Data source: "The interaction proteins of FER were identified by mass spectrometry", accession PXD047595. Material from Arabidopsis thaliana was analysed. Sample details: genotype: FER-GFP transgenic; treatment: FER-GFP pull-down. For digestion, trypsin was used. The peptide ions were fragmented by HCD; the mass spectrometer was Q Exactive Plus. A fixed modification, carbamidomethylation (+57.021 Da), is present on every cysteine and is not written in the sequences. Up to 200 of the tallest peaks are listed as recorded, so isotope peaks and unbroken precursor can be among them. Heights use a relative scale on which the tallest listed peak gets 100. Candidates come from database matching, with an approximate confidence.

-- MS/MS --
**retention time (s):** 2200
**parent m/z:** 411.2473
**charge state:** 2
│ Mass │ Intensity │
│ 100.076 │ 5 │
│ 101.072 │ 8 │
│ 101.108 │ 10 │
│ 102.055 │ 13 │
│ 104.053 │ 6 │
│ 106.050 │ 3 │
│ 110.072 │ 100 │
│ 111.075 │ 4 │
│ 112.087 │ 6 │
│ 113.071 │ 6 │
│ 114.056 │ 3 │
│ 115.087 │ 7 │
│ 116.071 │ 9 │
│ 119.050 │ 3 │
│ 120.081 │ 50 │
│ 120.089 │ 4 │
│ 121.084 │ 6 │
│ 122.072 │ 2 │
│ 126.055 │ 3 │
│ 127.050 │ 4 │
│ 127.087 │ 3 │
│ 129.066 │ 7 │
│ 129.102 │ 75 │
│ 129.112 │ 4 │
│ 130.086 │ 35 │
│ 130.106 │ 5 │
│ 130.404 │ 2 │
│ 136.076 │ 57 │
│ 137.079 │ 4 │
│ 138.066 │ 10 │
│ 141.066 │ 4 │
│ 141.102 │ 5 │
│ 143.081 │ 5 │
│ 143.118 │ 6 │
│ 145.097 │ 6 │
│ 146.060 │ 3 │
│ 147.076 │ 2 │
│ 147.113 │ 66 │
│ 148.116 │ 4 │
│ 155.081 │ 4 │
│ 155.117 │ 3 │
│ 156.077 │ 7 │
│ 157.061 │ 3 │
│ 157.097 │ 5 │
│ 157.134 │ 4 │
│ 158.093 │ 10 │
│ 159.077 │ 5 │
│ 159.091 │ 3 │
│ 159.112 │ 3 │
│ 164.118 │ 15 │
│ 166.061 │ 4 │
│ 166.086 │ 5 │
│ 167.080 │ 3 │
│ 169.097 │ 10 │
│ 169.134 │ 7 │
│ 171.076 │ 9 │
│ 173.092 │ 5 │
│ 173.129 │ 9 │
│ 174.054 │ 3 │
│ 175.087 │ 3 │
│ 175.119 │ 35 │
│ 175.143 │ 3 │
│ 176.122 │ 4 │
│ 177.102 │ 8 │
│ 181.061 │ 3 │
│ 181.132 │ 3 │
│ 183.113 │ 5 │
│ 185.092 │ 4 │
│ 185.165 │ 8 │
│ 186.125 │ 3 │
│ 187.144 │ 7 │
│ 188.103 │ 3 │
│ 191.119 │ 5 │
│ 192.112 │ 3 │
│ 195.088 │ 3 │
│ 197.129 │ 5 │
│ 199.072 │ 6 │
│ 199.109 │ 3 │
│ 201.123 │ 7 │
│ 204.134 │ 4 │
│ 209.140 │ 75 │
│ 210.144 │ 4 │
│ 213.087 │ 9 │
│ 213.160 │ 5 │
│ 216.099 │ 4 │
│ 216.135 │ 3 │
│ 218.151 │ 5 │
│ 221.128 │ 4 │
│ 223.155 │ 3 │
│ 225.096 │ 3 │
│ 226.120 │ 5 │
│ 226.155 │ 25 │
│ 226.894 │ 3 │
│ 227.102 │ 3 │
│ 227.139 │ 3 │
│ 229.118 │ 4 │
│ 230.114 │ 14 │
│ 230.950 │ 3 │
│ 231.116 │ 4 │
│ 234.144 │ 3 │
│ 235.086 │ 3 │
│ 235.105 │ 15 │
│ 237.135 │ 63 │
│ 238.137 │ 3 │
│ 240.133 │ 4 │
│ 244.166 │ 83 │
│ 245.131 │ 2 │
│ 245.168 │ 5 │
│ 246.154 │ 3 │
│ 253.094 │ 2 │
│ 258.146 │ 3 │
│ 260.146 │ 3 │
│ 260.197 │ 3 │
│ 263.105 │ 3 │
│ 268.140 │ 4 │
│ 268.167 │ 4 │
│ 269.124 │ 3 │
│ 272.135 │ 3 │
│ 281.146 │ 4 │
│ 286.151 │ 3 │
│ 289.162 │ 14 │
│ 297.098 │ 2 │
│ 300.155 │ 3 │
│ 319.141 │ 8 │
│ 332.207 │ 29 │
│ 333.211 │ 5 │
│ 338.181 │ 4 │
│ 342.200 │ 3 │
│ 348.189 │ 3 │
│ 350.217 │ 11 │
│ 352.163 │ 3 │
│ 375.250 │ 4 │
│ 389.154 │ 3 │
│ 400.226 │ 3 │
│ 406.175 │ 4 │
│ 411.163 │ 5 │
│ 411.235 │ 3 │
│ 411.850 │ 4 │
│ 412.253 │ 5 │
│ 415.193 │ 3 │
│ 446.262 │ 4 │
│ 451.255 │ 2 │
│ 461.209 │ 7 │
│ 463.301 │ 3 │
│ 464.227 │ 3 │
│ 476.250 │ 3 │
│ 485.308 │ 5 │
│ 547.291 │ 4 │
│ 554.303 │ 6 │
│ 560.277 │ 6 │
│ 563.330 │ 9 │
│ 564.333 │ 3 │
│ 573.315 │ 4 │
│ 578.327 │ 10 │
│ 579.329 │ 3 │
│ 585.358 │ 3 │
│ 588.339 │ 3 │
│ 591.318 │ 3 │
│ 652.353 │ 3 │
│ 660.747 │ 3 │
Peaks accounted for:
- immonium K, 101.108
- immonium H, 110.072
- immonium H M+1, 111.075
- y1-H2O, 129.102
- y1-NH3, 130.086
- y1-H2O M+1, 130.106
- y1, 147.113
- y1 M+1, 148.116
- a2, 209.140
- a2 M+1, 210.144
- y2-H2O, 226.155
- y2-NH3, 227.139
- b2, 237.135
- b2 M+1, 238.137
- y2, 244.166
- y2 M+1, 245.168
- b3-H2O, 332.207
- b3-H2O M+1, 333.211
- int(LLD), 342.200
- b3, 350.217
- b4, 463.301
- b5, 578.327
- b5 M+1, 579.329
- y5, 585.358
Matches:
* HVLLDPK, probability 70%
* another sequence or form, probability 30%
Neutral mass: 820.480 Da